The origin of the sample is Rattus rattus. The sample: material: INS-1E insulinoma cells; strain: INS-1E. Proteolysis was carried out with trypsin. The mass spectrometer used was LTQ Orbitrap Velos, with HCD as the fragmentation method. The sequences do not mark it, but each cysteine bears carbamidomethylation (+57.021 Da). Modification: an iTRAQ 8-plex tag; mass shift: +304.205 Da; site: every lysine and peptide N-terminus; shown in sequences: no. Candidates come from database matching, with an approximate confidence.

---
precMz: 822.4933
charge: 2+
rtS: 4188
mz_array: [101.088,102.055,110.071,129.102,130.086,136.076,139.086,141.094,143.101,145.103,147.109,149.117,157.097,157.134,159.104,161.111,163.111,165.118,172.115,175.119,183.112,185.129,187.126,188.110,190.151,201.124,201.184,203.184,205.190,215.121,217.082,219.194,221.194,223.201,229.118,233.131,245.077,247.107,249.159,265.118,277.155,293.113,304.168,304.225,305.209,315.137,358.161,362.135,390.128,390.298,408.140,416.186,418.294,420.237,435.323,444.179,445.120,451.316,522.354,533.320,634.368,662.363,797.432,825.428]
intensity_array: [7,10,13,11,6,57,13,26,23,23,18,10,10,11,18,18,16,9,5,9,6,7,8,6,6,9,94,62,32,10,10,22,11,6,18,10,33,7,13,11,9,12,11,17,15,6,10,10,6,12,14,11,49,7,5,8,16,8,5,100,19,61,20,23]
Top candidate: LDEYIAIAK
Probability correct: 99%
Other contenders: nothing close
Formula: C62[13C]14H126N16[15N]2O21
Theoretical neutral mass: 1642.9755 Da
Precursor error: -2.1 ppm
Matched intensity: 35%
Cleavages seen: 6 of 8
Observed mass: 1642.972 Da
Residues the ladder does not order: I5-I7
Annotation:
533.320 b2+
662.363 b3+
136.076 immonium Y
418.294 b1+
825.428 b4+
797.432 a4+
634.368 a3+
305.209 whole tag
408.140 internal-DEY
390.298 a1+
102.055 immonium E
451.316 y1+
390.128 internal-DEY-H2O
522.354 y2+